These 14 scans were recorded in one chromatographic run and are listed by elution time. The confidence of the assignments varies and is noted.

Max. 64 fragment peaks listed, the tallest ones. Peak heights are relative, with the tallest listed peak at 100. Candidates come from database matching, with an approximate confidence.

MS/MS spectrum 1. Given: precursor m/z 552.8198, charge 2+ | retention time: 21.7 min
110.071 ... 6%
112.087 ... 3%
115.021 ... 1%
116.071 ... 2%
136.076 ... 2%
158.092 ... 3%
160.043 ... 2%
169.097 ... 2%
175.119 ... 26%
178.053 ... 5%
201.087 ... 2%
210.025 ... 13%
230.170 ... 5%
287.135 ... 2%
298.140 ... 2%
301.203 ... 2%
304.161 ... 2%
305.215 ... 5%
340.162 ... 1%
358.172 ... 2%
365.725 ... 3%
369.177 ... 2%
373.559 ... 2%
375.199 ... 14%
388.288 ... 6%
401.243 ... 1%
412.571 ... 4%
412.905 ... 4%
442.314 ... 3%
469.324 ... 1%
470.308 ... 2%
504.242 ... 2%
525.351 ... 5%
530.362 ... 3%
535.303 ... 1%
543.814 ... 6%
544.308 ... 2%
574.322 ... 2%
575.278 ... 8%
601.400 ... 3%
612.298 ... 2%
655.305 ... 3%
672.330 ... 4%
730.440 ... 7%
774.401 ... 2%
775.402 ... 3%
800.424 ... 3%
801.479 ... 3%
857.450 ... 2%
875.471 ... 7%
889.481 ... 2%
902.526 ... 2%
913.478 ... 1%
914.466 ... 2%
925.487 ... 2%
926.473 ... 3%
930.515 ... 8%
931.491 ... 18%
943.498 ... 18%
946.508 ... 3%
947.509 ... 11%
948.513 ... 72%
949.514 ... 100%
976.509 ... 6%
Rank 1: K[+304.2071]PAEAER, probability 85%; alternatively [+304.2071]-KPAEAER, probability 10%
Cleavages seen: 6 of 6
Assignments (top candidate): y1 at 175.12; y3 at 375.20; y5 at 575.28; b6 at 930.52; b4 at 730.44; parent-H2O++ at 543.81; cleaved tag at 305.22; y6 at 672.33; y1-NH3 at 158.09; b2 at 530.36; imm R-NH3 at 112.09; b5 at 801.48; b3 at 601.40; b4++ at 365.73; y6-NH3 at 655.31; int(PAE) at 298.14; parent-NH3++ at 544.31; int(PAEA) at 369.18; y3-NH3 at 358.17; y4 at 504.24; y2 at 304.16; a6 at 902.53; y2-NH3 at 287.14; b5++ at 401.24

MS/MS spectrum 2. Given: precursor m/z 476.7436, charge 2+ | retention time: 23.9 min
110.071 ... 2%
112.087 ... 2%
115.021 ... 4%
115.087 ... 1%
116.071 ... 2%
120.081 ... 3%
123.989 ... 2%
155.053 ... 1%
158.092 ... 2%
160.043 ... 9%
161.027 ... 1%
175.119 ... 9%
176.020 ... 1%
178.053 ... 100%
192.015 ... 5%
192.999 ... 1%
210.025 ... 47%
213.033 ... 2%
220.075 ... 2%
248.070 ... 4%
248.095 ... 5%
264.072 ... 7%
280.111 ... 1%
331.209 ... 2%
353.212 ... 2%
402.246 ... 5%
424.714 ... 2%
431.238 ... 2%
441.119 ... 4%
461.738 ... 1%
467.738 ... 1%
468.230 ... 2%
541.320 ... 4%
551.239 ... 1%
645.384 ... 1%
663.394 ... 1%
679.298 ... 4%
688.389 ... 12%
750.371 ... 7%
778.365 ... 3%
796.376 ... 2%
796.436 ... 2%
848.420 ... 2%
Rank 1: SC[+57.0215]FRAGVR, probability 99%
Cleavages seen: 5 of 7
Assignments: y6-NH3 at 688.39; y1 at 175.12; a7 at 750.37; y4 at 402.25; y5-NH3 at 541.32; b2 at 248.07; b6 at 679.30; imm F at 120.08; b7 at 778.37; y7-NH3 at 848.42; y6++ at 353.21; y1-NH3 at 158.09; y7-NH3++ at 424.71; imm R-NH3 at 112.09; parent-NH3++ at 468.23; a2 at 220.08; y3 at 331.21; b4 at 551.24; parent-H2O++ at 467.74

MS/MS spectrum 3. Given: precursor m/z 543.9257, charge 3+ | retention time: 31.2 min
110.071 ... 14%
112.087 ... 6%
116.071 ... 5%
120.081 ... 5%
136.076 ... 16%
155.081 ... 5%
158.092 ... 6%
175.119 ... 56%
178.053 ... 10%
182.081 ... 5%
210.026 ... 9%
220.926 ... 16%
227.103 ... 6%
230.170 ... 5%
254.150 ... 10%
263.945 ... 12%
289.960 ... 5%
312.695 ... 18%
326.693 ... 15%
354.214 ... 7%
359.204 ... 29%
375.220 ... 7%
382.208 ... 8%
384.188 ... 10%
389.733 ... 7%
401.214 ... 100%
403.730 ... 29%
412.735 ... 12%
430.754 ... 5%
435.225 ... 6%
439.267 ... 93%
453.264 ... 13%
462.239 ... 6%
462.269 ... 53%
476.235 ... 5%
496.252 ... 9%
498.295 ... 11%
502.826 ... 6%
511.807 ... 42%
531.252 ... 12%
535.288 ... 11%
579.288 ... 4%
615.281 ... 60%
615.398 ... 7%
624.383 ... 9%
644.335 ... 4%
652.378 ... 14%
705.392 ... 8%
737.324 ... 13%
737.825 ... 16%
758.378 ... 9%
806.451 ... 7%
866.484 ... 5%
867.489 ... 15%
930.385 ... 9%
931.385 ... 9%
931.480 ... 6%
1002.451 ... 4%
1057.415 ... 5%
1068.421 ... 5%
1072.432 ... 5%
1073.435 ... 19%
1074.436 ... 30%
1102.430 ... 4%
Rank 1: [+304.2071]-RESNC[+57.0215]YDPER, probability 40%; alternatively other, probability 60%
Assignments: y3 at 401.21; b7++ at 615.28; y1 at 175.12; imm Y at 136.08; y3-NH3 at 384.19; y1-NH3 at 158.09; imm R-NH3 at 112.09; b5++ at 476.24

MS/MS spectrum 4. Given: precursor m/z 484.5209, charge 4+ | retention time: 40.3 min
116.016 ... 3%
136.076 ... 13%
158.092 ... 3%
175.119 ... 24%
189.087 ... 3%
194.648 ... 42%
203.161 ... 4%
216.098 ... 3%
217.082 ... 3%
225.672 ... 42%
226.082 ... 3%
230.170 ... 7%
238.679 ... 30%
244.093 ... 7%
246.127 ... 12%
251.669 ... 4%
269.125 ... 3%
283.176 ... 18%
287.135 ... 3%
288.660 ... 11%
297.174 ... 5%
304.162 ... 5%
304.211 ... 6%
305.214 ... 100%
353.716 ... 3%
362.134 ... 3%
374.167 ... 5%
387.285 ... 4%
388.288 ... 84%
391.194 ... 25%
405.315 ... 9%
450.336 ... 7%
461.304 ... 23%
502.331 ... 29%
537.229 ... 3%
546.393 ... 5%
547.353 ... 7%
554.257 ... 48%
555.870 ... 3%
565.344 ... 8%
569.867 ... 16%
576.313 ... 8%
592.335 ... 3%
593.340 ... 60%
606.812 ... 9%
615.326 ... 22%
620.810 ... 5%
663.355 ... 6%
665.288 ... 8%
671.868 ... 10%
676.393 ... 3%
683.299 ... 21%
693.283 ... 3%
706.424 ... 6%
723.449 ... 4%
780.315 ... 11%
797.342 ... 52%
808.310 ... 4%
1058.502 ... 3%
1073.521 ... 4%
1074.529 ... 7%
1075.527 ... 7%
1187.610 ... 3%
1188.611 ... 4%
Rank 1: K[+304.2071]C[+57.0215]LK[+304.2071]NEYSER, probability 98%
Cleavages seen: 8 of 9
Assignments: cleaved tag at 305.21; b2 at 593.34; y6 at 797.34; y4 at 554.26; y3 at 391.19; y1 at 175.12; y7++ at 615.33; y5 at 683.30; b4++ at 569.87; imm Y at 136.08; b2-NH3++ at 288.66; y6-NH3 at 780.32; y8++ at 671.87; a1 at 405.32; y7-NH3++ at 606.81; b2-NH3 at 576.31; a2 at 565.34; y5-H2O at 665.29; int(K[+304.2071]N) at 547.35; int(NE) at 244.09; y8-NH3++ at 663.36; b3 at 706.42; int(LK[+304.2071]) at 546.39; y3-NH3 at 374.17; b2++ at 297.17; y2 at 304.16; int(SE) at 217.08; y1-NH3 at 158.09; int(K[+304.2071]NE) at 676.39; int(NE-H2O) at 226.08; b3++ at 353.72; int(NE-CO) at 216.10; y4-NH3 at 537.23; y2-NH3 at 287.14; int(SE-CO) at 189.09

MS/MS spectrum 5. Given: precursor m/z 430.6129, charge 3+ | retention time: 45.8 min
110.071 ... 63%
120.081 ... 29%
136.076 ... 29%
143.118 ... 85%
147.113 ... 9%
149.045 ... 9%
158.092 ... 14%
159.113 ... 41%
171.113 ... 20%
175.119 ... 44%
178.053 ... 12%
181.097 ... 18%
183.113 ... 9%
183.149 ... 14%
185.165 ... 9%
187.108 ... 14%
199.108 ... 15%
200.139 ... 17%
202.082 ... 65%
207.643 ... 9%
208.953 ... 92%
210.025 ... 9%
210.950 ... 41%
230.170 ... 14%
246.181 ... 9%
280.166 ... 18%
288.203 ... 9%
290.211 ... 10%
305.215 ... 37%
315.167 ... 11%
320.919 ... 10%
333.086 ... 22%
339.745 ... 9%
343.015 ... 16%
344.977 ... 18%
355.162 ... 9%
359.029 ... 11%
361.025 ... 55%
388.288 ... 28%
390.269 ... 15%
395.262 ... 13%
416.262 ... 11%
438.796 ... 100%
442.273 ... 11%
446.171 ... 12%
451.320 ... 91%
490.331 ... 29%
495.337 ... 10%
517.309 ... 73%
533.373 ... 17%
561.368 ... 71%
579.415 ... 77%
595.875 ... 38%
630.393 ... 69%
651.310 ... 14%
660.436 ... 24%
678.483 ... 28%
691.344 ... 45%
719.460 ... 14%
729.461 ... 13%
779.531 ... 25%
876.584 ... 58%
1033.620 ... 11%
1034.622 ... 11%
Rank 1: K[+304.2071]GAVITQIR, probability 95%
Cleavages seen: 7 of 8
Assignments: y4 at 517.31; b3 at 561.37; y5 at 630.39; y1 at 175.12; cleaved tag at 305.22; b2 at 490.33; b4 at 660.44; a3 at 533.37; y1-NH3 at 158.09; y6 at 729.46; y3 at 416.26; y2 at 288.20

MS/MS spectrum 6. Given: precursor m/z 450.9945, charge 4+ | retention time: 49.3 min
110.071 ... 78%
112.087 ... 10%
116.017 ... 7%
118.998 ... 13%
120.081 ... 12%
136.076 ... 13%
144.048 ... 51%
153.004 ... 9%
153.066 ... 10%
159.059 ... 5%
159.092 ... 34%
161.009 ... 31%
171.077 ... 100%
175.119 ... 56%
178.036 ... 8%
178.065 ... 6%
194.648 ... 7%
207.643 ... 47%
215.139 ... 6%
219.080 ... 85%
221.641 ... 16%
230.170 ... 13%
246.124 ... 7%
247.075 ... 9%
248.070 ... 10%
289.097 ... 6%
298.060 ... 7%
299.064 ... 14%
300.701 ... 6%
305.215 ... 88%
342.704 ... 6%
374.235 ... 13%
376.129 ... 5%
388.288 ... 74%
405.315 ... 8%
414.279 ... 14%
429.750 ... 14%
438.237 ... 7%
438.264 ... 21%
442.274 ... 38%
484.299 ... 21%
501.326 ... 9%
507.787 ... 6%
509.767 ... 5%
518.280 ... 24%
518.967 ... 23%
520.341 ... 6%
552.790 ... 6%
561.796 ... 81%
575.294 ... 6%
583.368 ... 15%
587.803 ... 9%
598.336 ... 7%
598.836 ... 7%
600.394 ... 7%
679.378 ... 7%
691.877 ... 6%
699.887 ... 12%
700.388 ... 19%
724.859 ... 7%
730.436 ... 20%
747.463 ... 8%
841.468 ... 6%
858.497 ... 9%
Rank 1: not identified

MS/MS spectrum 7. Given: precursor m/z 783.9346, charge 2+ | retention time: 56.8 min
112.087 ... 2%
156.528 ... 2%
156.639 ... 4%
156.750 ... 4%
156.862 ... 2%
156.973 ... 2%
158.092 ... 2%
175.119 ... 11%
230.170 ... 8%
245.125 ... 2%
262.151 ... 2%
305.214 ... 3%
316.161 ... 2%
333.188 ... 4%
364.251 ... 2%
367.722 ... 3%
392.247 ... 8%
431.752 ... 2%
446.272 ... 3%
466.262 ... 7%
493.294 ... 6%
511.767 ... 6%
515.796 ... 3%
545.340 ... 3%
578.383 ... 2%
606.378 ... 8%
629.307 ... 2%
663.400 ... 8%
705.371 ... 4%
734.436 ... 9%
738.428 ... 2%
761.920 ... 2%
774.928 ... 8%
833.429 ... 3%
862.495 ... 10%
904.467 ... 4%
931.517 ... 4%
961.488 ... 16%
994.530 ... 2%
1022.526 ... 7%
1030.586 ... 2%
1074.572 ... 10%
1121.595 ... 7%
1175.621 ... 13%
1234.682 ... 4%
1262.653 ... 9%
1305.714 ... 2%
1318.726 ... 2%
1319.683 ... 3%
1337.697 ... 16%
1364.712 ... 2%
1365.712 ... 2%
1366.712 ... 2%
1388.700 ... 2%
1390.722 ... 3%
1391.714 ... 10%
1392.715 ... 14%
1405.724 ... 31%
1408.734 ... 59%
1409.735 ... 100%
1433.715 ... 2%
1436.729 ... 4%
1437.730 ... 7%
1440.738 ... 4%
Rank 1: [+304.2071]-STLGAQC[+57.0215]VIASR, probability 99%
Cleavages seen: 11 of 11
Specificity: one end was not made by the enzyme
Assignments: y9 at 961.49; y11 at 1175.62; y1 at 175.12; b6 at 862.50; y10 at 1074.57; b5 at 734.44; b1 at 392.25; b3 at 606.38; parent-H2O++ at 774.93; b4 at 663.40; b7 at 1022.53; b8 at 1121.60; b2 at 493.29; y8 at 904.47; y3 at 333.19; y6 at 705.37; b9 at 1234.68; y5 at 545.34; cleaved tag at 305.21; y7 at 833.43; y4 at 446.27; y1-NH3 at 158.09; a3 at 578.38; y2 at 262.15; y2-NH3 at 245.13; a1 at 364.25; y3-NH3 at 316.16; imm R-NH3 at 112.09; a7 at 994.53; b10 at 1305.71

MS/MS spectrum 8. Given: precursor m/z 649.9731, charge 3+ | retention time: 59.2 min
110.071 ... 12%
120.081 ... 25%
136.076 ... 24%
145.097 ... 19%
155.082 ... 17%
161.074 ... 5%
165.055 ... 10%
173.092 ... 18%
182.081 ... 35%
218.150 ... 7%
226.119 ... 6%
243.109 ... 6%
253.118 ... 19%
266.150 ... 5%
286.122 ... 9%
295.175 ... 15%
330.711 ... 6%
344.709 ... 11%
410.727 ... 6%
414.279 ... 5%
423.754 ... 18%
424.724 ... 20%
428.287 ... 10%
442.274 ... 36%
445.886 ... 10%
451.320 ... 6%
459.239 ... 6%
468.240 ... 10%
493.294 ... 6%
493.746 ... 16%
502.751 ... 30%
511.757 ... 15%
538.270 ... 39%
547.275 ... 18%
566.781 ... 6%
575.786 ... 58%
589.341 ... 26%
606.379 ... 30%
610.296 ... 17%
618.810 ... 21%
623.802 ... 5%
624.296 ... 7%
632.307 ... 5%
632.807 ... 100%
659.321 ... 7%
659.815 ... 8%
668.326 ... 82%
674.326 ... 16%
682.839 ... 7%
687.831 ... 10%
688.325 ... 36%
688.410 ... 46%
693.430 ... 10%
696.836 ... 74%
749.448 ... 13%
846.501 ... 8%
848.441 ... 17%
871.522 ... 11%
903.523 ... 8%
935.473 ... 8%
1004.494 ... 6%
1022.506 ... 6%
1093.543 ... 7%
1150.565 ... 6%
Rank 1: [+304.2071]-HFVC[+57.0215]SSAGNAGMATAY, probability 99%
Cleavages seen: 13 of 15
Specificity: one end was not made by the enzyme
Assignments: b9++ at 632.81; b10++ at 668.33; b11++ at 696.84; b8++ at 575.79; b3 at 688.41; b7-H2O++ at 538.27; b11-NH3++ at 688.33; b1 at 442.27; y1 at 182.08; b6-H2O++ at 502.75; b2 at 589.34; imm F at 120.08; imm Y at 136.08; b4++ at 424.72; int(AT-CO) at 145.10; y2 at 253.12; int(AT) at 173.09; b7++ at 547.28; int(AT-H2O) at 155.08; b4 at 848.44; b2++ at 295.18; b6++ at 511.76; imm H at 110.07; b3++ at 344.71; b11-H2O++ at 687.83; b5++ at 468.24; b5 at 935.47; b10-NH3++ at 659.82; b7 at 1093.54; b9-NH3++ at 624.30; b10-H2O++ at 659.32; b6 at 1022.51; b8-H2O++ at 566.78; int(AGN) at 243.11; b8 at 1150.57; b5-H2O++ at 459.24; b6-H2O at 1004.49; b9-H2O++ at 623.80; a1 at 414.28

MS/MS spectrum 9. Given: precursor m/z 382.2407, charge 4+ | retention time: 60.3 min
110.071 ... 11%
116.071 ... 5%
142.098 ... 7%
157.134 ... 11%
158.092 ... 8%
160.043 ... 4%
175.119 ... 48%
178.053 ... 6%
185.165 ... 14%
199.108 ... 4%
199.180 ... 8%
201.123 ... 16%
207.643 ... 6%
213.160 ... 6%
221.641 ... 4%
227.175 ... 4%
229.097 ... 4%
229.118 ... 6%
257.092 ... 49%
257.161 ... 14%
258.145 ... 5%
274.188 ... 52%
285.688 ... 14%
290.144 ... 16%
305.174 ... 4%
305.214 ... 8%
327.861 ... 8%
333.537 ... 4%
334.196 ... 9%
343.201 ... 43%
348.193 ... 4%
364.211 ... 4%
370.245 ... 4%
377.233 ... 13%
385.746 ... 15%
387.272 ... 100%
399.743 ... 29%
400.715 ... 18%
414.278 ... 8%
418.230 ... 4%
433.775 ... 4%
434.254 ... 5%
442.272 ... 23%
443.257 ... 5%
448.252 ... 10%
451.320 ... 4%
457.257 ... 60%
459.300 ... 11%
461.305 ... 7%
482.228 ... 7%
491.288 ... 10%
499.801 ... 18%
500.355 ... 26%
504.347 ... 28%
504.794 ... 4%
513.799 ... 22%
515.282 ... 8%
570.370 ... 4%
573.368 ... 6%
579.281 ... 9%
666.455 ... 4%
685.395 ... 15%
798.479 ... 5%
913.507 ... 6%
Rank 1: HK[+304.2071]DIDILIVR, probability 99%
Cleavages seen: 8 of 9
Assignments: y3 at 387.27; b5++ at 457.26; y2 at 274.19; y1 at 175.12; b3++ at 343.20; b4++ at 399.74; y4 at 500.36; b6++ at 513.80; int(DI-CO) at 201.12; b3 at 685.40; int(IV-CO) at 185.17; b2++ at 285.69; y2-NH3 at 257.16; imm H at 110.07; b5-H2O++ at 448.25; b3-H2O++ at 334.20; y1-NH3 at 158.09; int(IL-CO) at 199.18; cleaved tag at 305.21; b5 at 913.51; int(DI) at 229.12; int(IV) at 213.16; b4 at 798.48; b6-H2O++ at 504.79; b2 at 570.37; y3-NH3 at 370.25; b5+++ at 305.17; int(IL) at 227.18

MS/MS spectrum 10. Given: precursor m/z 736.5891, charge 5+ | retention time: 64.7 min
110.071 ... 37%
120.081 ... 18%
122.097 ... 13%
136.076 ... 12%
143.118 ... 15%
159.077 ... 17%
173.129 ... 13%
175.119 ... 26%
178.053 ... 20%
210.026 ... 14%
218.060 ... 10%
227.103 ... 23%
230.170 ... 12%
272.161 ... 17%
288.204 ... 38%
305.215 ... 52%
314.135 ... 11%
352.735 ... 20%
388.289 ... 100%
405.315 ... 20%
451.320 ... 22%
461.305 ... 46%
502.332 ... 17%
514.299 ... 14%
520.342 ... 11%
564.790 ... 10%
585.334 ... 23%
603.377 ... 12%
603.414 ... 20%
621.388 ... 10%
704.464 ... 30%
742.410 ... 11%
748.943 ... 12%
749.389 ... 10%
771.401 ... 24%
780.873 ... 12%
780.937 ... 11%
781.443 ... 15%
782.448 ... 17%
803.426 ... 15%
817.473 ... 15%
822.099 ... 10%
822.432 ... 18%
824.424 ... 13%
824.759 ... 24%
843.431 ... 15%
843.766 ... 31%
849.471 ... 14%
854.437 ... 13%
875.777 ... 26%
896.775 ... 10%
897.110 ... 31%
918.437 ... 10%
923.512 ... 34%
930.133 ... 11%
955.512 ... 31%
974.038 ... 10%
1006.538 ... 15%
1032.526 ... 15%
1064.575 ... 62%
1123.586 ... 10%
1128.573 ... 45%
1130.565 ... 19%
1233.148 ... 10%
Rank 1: TGIK[+304.2071]STVC[+57.0215]GPESFTPDHK[+304.2071]PLM[+15.9949]GEAPELR, probability 99%
Cleavages seen: 16 of 27
Assignments: y10-CH4SO at 1064.58; cleaved tag at 305.22; y10 at 1128.57; y2 at 288.20; imm H at 110.07; y14-CH4SO++ at 923.51; y21+++ M+1 at 897.11; y14++ at 955.51; y20+++ M+1 at 843.77; b4 at 704.46; y1 at 175.12; y7 at 771.40; y19+++ M+1 at 824.76; y5 at 585.33; int(GIK[+304.2071]) at 603.41; b4++ at 352.74; imm F at 120.08; b3 at 272.16; b2 at 159.08; int(PDHK[+304.2071]) at 782.45; y11++ M+1 at 781.44; y20+++ at 843.43; y12-CH4SO++ at 817.47; y4 at 514.30; y12++ at 849.47; y19+++ at 824.42; y8-CH4SO at 854.44; y11-CH4SO++ at 748.94; int(K[+304.2071]ST-H2O) at 603.38; y11++ at 780.94; int(PES) at 314.14; y10++ at 564.79; y21+++ at 896.78; y8 at 918.44; int(K[+304.2071]ST) at 621.39

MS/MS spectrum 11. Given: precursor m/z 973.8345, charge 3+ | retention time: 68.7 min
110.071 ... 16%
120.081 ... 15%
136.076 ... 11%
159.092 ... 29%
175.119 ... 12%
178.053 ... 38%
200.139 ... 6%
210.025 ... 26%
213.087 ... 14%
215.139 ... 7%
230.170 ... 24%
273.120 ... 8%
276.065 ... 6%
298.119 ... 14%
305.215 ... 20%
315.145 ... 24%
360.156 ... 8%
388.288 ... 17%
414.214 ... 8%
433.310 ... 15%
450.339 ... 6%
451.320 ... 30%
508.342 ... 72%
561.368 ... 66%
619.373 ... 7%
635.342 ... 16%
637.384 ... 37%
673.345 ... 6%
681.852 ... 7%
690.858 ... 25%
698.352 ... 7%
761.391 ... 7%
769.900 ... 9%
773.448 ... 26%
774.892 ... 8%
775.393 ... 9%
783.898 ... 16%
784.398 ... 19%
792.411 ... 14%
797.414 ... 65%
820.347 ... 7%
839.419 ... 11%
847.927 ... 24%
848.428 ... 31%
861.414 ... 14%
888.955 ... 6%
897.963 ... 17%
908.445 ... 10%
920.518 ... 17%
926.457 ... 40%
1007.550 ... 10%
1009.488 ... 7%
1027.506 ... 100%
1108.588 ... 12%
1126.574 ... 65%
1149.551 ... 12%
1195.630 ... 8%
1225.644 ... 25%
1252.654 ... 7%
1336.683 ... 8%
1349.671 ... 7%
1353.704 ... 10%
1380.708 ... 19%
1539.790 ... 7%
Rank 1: K[+304.2071]QPDFSTSGQWQVVTEC[+57.0215]EGK[+304.2071], probability 99%
Cleavages seen: 17 of 19
Assignments: y6 at 1027.51; y2 at 508.34; b2 at 561.37; y4 at 797.41; y7 at 1126.57; y5 at 926.46; y3 at 637.38; b12++ M+1 at 848.43; y1 at 451.32; imm W at 159.09; b4 at 773.45; y8 at 1225.64; b10++ at 690.86; b12++ at 847.93; int(QW) at 315.15; cleaved tag at 305.22; b11++ M+1 at 784.40; b10 at 1380.71; b5 at 920.52; b11++ at 783.90; y1-H2O at 433.31; imm F at 120.08; int(PD) at 213.09; b7 at 1108.59; b12-NH3++ at 839.42; y9 at 1353.70; y5-H2O at 908.45; b6 at 1007.55; b11-H2O++ M+1 at 775.39; int(PDF) at 360.16; int(SGQ) at 273.12; b11-H2O++ at 774.89; int(WQV) at 414.21; b8 at 1195.63; y9-NH3 at 1336.68; y3-H2O at 619.37; b9 at 1252.65; y6-H2O at 1009.49; b10-H2O++ at 681.85; y10-H2O++ at 761.39; y10 at 1539.79; b13-NH3++ at 888.96

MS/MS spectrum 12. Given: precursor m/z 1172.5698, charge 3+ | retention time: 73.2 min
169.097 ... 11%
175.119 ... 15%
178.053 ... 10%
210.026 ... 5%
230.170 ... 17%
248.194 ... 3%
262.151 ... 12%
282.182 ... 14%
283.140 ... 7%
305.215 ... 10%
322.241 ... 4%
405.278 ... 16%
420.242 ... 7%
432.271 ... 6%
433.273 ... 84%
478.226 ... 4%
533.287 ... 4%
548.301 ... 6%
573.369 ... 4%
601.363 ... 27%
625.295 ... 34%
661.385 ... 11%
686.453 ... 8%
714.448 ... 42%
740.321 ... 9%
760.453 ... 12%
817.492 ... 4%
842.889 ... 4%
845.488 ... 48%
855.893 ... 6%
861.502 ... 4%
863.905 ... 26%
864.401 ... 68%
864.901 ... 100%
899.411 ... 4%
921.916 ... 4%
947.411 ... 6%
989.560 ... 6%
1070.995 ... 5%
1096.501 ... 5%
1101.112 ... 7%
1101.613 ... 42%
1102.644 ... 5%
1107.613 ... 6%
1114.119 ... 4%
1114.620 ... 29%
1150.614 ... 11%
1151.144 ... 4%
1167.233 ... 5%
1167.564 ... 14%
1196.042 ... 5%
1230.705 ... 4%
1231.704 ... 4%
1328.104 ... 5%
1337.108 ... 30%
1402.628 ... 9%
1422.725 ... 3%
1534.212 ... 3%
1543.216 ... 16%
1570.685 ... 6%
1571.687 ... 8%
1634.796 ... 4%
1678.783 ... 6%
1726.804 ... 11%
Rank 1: [+304.2071]-DQLVTQLQWQEN[+0.9840]GPASSNTPYRYQAC[+57.0215]R, probability 90%
Cleavages seen: 11 of 26
Assignments: y15++ M+1 at 864.90; y15++ at 864.40; y1 at 175.12; b4 at 760.45; b3 at 661.39; cleaved tag at 305.22; b1 at 420.24; y15-NH3++ at 855.89; b2 at 548.30; b6 at 989.56; y8-NH3 at 1096.50; b7 at 1102.64; y22++ at 1328.10; y16++ at 921.92; b8 M+1 at 1231.70; b5 at 861.50; b8 at 1230.71

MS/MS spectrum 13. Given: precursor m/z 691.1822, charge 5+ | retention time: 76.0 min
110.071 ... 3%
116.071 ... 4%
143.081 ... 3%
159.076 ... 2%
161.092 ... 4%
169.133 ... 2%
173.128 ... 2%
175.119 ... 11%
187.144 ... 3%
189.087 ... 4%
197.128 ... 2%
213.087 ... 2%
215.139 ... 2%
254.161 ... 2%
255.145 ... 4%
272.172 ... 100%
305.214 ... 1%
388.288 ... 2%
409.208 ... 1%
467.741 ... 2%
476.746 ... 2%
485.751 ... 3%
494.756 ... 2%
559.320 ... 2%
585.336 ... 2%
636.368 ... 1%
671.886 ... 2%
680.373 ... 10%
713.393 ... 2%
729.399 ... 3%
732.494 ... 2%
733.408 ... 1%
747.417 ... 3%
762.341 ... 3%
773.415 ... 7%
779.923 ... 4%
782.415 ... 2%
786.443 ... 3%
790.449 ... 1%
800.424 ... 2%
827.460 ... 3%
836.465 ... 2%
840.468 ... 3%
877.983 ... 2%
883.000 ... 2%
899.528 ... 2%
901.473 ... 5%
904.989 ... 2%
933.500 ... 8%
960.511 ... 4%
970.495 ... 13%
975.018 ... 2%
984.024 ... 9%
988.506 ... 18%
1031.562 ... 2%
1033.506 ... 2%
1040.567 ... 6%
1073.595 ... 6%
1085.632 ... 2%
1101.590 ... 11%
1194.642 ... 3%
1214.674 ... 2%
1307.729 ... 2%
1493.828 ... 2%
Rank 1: STTLRVDQSILTGESVSVIK[+304.2071]HTDPVPDPR, probability 99%
Cleavages seen: 14 of 28
Assignments: y2 at 272.17; b9 at 988.51; b9-H2O at 970.50; b10 at 1101.59; y1 at 175.12; y6 at 680.37; b7 at 773.42; a10 at 1073.60; y16++ at 1040.57; b8 at 901.47; y2-NH3 at 255.15; a9 at 960.51; b2 at 189.09; a2 at 161.09; imm H at 110.07; b9-H2O++ at 485.75; int(K[+304.2071]HTD) at 786.44; int(TL-CO) at 187.14; int(TL) at 215.14; int(SVIK[+304.2071]) at 732.49; b11 at 1214.67; b9++ at 494.76; int(PV) at 197.13; y2-H2O at 254.16; int(PV-CO) at 169.13; y9 at 1033.51; int(TG) at 159.08; y13++ at 883.00; y16-H2O++ at 1031.56; b5 at 559.32; int(DP) at 213.09; y10++ at 733.41; int(DPVP) at 409.21; cleaved tag at 305.21

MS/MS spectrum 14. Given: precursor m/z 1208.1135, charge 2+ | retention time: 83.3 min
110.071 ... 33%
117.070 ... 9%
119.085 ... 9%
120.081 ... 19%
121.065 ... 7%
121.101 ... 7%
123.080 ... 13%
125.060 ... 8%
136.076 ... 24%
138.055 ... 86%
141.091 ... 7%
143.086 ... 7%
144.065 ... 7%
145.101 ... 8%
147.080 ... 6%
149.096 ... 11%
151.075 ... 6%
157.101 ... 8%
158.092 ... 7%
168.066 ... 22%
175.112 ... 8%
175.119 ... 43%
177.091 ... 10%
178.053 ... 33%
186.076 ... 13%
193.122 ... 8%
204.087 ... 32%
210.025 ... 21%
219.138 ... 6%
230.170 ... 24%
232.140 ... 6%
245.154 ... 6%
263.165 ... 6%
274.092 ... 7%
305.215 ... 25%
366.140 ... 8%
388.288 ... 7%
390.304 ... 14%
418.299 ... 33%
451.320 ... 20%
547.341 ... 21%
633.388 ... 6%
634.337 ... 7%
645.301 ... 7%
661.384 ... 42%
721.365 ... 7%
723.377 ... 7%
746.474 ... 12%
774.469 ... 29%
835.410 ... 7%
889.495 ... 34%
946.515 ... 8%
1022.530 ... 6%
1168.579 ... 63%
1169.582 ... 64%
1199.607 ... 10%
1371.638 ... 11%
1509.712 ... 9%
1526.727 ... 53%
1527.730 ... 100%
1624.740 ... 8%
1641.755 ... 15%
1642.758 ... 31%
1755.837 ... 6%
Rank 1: [+304.2071]-LENIN[+0.9840]GVSDGYLNSLC[+57.0215]SVR, probability 99%
Cleavages seen: 11 of 18
Assignments: y10 M+1 at 1169.58; y10 at 1168.58; y14 at 1526.73; y1 at 175.12; b3 at 661.38; b5 at 889.50; b1 at 418.30; b4 at 774.47; cleaved tag at 305.22; imm Y at 136.08; b2 at 547.34; y15 at 1641.76; a1 at 390.30; a4 at 746.47; parent-NH3++ at 1199.61; y14-NH3 at 1509.71; y15-NH3 at 1624.74; b6 at 946.52; y6 at 721.37; y7 at 835.41; y5 at 634.34; y1-NH3 at 158.09; a3 at 633.39

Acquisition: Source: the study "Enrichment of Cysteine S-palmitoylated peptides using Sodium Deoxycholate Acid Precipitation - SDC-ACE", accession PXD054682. Organisms in this study: Acyrthosiphon pisum and Mus musculus. Carbonate membrane enrichment, NEM blocking of free cysteines, Lys-C/trypsin digestion, TMTpro labelling, SDC acid precipitation, DTT de-palmitoylation and iodoacetamide alkylation, high-pH RP fractionation into 20 fractions; nanoLC C18, Orbitrap Exploris 480, HCD. Sample conditions: material: tissue membrane protein fraction (pooled TMT mix of six tissues); tmt channels: kidney, heart, brain, liver, brown adipose tissue, white adipose tissue (2 replicates each), tissue mixture; extract: SDC-ACE enriched de-palmitoylated peptides; method: TMTpro labelling, high pH RP fractionation, Orbitrap Exploris 480, HCD; fraction: high pH fraction 04. The proteins were cleaved with trypsin. Fragmentation by HCD.